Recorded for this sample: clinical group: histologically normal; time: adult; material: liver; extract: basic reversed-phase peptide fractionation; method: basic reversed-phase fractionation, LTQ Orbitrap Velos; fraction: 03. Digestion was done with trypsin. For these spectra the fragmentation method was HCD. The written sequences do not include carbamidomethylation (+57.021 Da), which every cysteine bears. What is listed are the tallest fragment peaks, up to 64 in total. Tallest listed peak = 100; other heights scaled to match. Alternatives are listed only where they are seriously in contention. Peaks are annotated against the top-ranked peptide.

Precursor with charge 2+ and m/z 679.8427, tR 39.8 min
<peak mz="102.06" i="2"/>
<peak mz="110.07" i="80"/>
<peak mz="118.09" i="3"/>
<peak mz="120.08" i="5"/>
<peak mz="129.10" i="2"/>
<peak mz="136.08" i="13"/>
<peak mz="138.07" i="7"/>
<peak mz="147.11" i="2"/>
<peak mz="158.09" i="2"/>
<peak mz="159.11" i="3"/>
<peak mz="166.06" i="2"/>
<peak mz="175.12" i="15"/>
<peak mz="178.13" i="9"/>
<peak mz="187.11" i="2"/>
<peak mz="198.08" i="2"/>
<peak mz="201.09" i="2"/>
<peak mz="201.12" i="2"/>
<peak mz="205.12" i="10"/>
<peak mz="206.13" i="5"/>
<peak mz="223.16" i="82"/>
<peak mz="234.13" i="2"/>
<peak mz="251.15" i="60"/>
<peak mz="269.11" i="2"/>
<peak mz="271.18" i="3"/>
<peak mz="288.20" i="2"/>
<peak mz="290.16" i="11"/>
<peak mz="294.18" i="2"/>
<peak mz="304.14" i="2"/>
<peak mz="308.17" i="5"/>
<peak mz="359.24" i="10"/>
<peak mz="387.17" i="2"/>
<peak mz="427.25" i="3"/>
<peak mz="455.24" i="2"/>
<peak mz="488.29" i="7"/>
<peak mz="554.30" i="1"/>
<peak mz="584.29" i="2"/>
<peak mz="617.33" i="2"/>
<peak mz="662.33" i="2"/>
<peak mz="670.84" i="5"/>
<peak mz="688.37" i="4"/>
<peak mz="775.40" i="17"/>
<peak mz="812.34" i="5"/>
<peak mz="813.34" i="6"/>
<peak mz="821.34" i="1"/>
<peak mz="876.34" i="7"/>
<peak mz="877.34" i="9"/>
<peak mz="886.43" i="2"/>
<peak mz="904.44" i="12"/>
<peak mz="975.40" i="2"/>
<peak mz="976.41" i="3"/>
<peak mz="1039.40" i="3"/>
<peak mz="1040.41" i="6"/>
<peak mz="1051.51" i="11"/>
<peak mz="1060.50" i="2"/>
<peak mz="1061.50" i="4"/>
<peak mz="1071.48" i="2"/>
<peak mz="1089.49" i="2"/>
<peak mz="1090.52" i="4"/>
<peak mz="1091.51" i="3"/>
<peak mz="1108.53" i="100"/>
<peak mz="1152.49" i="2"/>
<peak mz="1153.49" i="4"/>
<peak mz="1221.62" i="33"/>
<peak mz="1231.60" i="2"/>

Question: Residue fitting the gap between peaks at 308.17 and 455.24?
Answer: The gap comes to 147.07. The residue that fits is phenylalanine (F), residue mass 147.07.

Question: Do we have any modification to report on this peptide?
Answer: Yes, modified as follows: deamidation on Q5.

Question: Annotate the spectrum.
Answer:
mz,ion
1108.53,y10
223.16,a2
110.07,imm(H)
251.15,b2
1221.62,y11
775.40,y7
175.12,y1
904.44,y8
290.16,b3-18
1051.51,y9
359.24,y3
488.29,y4
308.17,b3
670.84,precursor-18^2
120.08,imm(F)
688.37,y6
1090.52,y10-18
427.25,a4
1091.51,y10-17
271.18,y2-17
617.33,y5
455.24,b4
584.29,b5
886.43,y8-18
102.06,imm(E)
201.09,internal AE
158.09,y1-17
288.20,y2
1071.48,b10

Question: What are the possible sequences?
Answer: HLGFQ(+0.98)SAEEALR
Est. probability: 99%

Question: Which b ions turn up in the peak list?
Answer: b2, b3, b4, b5 and b10.

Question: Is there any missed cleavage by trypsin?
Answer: Count: 0.